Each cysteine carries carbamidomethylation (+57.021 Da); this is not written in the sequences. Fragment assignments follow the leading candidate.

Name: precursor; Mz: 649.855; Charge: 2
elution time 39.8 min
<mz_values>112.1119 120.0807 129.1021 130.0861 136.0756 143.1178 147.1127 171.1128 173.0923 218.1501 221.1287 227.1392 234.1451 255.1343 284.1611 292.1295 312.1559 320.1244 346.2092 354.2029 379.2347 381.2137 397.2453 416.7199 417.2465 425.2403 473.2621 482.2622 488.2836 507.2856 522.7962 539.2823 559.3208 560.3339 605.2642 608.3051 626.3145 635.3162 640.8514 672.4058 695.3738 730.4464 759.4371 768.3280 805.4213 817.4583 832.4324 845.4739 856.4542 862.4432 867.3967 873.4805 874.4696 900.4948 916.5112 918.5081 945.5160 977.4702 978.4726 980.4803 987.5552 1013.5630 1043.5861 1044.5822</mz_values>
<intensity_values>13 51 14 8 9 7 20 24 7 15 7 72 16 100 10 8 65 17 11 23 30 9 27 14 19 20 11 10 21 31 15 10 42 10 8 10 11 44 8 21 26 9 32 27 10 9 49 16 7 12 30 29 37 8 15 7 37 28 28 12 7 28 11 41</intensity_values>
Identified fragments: 129.10 (y1-H2O), 130.09 (y1-NH3), 147.11 (y1), 218.15 (y2), 346.21 (y3), 417.25 (y4), 488.28 (y5), 559.32 (y6), 640.85 (parent-H2O²⁺), 672.41 (y7), 759.44 (y8), 856.45 (y9-NH3), 873.48 (y9), 1043.59 (y11)
Best candidate: [+27.9949]-LNGLNSIAAAQAK, fairly high
Calculated mass: 1297.6990 Da | Matched intensity: 19% | Bond coverage: 10 of 12 | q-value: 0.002 | Observed mass: 1297.695 Da | Order taken from the database: L1-N2, G3-L4

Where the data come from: The analysed material came from Prevotella intermedia ATCC 25611 = DSM 20706. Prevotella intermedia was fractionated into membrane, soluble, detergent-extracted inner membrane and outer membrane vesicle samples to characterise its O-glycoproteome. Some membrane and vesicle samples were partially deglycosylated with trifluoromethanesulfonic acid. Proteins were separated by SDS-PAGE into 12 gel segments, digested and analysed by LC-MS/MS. Sample details: strain: ATCC 25611. Digestion of the proteins employed trypsin. Acquisition instrument: Orbitrap Fusion Lumos.